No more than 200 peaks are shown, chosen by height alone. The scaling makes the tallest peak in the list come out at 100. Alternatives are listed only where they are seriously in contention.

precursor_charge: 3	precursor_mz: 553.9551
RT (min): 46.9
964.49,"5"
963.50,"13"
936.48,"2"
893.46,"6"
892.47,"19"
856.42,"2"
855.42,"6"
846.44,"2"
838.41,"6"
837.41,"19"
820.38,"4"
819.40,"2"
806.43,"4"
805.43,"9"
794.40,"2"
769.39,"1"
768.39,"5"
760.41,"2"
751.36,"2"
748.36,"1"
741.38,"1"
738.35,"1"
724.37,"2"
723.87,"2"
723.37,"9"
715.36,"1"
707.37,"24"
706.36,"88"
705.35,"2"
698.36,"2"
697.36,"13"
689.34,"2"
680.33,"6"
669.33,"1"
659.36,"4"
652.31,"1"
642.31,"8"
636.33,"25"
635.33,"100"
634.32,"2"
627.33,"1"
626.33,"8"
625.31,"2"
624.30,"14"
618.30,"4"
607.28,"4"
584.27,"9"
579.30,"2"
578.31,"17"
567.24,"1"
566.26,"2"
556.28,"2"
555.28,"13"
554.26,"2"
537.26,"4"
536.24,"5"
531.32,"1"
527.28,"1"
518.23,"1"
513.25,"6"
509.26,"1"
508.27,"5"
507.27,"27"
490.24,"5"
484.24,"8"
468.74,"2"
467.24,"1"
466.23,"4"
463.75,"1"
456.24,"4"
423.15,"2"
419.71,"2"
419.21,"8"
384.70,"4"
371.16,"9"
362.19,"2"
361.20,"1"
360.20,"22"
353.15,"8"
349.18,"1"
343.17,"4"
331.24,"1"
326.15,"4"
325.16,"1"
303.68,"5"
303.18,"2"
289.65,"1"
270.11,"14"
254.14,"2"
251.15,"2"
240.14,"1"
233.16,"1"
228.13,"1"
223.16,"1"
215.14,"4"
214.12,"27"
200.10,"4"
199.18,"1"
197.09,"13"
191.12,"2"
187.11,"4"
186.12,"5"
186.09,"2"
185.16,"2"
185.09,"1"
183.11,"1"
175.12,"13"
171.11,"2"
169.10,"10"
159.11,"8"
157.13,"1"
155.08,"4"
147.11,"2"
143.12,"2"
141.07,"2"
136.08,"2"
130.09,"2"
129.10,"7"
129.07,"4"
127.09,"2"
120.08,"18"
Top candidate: VNPGDTLAGIAGAYGQR [probable]
PTMs: none | Precursor mass error: +3.5 ppm | Matched intensity: 26% | Backbone bonds with an ion: 7 of 16 | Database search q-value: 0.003 | Order not fixed by the main ion series: V1-N2, P3-T6, G9-Y14
Annotated peaks: 136.08 (immonium Y), 175.12 (y1), 186.12 (a2), 197.09 (b2-17), 200.10 (int(AGA)), 214.12 (b2), 270.11 (int(PGD)), 303.18 (y2), 343.17 (y3-17), 360.20 (y3), 361.20 (y3 M+1), 371.16 (int(PGDT)), 484.24 (int(PGDTL)), 555.28 (int(PGDTLA)), 556.28 (int(PGDTLA) M+1), 566.26 (b6-18), 567.24 (b6-17), 584.27 (b6), 680.33 (b7-17), 697.36 (b7), 698.36 (b7 M+1), 715.36 (y15-17^2), 751.36 (b8-17), 768.39 (b8), 769.39 (b8 M+1), 892.47 (y9), 963.50 (y10)

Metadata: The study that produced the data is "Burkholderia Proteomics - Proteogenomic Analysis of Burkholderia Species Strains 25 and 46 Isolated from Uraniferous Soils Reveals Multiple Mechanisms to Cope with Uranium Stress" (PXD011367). The sample under study is from Burkholderia sp. H5.7(2011). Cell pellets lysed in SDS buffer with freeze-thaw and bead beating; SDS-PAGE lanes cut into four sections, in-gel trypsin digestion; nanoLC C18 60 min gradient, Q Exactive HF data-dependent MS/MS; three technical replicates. Experimental condition: strain: SRS-46; genome: SAMN08567954; material: cells; treatment: untreated (no uranium); dose: 0 µM uranium; time: 1 day; medium: 4 M medium with 0.04% yeast extract. The protein sample was treated with trypsin for digestion.